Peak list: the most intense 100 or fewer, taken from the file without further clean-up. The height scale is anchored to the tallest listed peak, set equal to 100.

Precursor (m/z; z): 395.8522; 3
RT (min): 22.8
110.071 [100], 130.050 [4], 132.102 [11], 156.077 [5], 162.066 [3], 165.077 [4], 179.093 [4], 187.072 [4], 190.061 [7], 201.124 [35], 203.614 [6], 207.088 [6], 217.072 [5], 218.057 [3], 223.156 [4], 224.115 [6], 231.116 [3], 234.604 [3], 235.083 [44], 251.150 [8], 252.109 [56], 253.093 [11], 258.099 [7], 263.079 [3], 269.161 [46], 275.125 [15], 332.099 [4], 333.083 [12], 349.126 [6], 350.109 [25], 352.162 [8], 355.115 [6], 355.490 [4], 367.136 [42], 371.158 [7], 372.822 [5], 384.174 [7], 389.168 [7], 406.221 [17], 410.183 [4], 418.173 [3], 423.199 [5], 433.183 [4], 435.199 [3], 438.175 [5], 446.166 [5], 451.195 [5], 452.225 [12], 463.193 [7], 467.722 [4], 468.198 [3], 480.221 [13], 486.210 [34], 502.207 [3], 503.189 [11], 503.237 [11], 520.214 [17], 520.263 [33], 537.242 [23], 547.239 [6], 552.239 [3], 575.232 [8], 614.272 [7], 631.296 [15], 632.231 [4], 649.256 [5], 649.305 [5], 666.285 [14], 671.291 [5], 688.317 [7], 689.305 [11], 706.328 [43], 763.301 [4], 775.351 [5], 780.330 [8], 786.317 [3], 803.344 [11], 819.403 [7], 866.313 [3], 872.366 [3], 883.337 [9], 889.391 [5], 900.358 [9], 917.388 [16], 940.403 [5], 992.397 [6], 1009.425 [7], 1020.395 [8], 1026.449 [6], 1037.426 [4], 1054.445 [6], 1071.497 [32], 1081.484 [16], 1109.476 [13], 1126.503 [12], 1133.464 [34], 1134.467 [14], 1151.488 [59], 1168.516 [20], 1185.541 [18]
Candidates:
1. NHDLGENHHL (99%)
Elemental formula: C49H72N18O17
Theoretical neutral mass: 1184.5323 Da
Matched intensity: 60%
Measured neutral mass: 1184.535 Da
Assignments: 132.102 y1, 269.161 y2, 406.221 y3, 203.614 y3++, 520.263 y4, 649.305 y5, 706.328 y6, 467.722 y8++, 1071.497 y9, 252.109 b2, 367.136 b3, 480.221 b4, 537.242 b5, 666.285 b6, 780.330 b7, 917.388 b8, 1054.445 b9, 251.150 y2-H2O, 503.237 y4-NH3, 631.296 y5-H2O, 688.317 y6-H2O, 689.305 y6-NH3, 235.083 b2-NH3, 349.126 b3-H2O, 350.109 b3-NH3, 463.193 b4-NH3, 520.214 b5-NH3, 649.256 b6-NH3, 763.301 b7-NH3, 900.358 b8-NH3, 1037.426 b9-NH3, 224.115 a2, 452.225 a4, 889.391 a8, 1026.449 a9, 1185.541 precursor, 187.072 int(GE), 253.093 int(HD), 275.125 int(HH), 389.168 int(NHH), 423.199 int(HDLG), 438.175 int(GENH), 110.071 imm(H)

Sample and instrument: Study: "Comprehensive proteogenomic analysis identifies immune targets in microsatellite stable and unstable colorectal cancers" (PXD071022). Organism of origin: Homo sapiens. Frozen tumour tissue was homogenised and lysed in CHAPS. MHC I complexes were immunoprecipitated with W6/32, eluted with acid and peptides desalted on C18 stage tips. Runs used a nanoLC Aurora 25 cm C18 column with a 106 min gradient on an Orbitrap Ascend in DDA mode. Conditions of this sample: material: primary tumor tissue (colon); clinical group: colorectal adenocarcinoma; extract: HLA class I peptides (W6/32 immunoprecipitation). Protease digestion: not performed. Which instrument? Orbitrap Ascend.